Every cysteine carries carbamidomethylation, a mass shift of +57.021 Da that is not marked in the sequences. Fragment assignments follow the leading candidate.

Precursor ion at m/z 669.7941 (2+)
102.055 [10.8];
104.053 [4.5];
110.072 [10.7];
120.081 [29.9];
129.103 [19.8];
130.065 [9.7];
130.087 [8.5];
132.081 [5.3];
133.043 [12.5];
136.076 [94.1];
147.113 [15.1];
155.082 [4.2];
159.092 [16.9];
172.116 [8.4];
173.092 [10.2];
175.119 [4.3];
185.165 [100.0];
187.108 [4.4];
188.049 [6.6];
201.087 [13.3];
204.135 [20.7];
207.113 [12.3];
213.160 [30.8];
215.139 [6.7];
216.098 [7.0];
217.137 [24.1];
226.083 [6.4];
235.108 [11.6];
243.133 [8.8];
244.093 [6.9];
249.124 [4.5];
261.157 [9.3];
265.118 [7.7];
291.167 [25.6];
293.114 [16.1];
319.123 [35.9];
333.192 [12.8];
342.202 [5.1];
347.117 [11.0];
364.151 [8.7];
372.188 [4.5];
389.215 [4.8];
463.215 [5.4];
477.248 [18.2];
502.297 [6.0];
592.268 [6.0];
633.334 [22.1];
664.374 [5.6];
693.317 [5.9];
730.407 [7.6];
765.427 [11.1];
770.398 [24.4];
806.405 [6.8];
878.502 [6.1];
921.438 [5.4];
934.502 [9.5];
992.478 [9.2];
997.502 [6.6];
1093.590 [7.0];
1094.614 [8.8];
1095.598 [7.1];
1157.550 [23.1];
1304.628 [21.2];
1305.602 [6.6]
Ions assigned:
- 147.113: y1
- 333.192: y2
- 592.268: y5
- 693.317: y6
- 806.405: y7
- 921.438: y8
- 992.478: y9
- 347.117: b2
- 129.103: y1-H2O
- 130.087: y1-NH3
- 133.043: a1
- 319.123: a2
- 159.092: Imm-W
Sequences that fit:
- CWADLTGSDWK [0.99]
Chemical formula: C59H83N15O19S; Theoretical neutral mass: 1337.5710 Da; Explained intensity: 18%; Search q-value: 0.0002; Protein: Methionine--tRNA ligase (metG, S5ZL14); Protein positions: 270-280
Probably mixed in: VIEAYEFCNLHGVWSGK (3+), giving y2 204.135, b2 213.160, y3 291.167, b3 342.202, y4 477.248, y6 633.334, y7 770.398, y10 1157.550, y11 1304.628

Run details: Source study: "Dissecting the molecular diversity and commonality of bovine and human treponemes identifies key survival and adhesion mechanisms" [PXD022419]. Sample conditions: organism: Treponema pedis; material: cell pellet. For digestion, trypsin was used. Source instrument: Q Exactive.